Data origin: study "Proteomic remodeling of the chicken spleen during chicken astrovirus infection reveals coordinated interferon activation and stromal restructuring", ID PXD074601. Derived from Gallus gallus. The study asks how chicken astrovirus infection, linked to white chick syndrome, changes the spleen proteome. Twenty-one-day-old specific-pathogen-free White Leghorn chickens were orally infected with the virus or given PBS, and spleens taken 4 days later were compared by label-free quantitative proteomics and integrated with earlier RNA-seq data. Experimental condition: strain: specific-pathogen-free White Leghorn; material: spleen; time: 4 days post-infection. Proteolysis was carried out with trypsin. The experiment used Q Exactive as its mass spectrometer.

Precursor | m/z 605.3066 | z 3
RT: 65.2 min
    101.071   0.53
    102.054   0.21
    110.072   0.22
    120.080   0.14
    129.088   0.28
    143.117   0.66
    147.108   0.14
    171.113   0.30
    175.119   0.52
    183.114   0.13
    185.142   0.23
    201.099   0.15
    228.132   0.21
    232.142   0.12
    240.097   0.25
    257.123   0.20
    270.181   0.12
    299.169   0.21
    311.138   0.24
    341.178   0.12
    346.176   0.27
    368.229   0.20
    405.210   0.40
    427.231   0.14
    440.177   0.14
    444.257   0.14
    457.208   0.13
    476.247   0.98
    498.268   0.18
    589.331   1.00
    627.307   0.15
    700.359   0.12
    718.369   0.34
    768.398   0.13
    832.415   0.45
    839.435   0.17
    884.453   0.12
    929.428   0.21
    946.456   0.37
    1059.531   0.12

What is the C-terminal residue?
That is arginine (R).

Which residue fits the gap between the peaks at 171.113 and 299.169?
Gap: 128.056 | Match: glutamine (Q) | Residue mass: 128.059

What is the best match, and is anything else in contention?
AVQQAEQLNNELATER [secure]

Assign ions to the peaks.
immonium Q (101.071), immonium E (102.054), a(2) (143.117), b(2) (171.113), y(1) (175.119), int(VQ) (228.132), int(QQ) (257.123), b(3) (299.169), y(3) (405.210), b(4) (427.231), int(QQAE) (457.208), y(4) (476.247), b(5) (498.268), y(5) (589.331), b(6) (627.307), y(6)-H2O (700.359), y(6) (718.369), y(7) (832.415), y(8)-NH3 (929.428), y(8) (946.456), y(9) (1059.531)

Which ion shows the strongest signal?
At m/z 589.331 the ion is y(5), which denotes the last 5 residues (LATER), charge 1+.

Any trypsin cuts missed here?
Zero.

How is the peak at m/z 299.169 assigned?
The peak at m/z 299.169 is assigned to b(3), which represents the first 3 residues (AVQ), charge 1+.

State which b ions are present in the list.
b2, b3, b4, b5 and b6.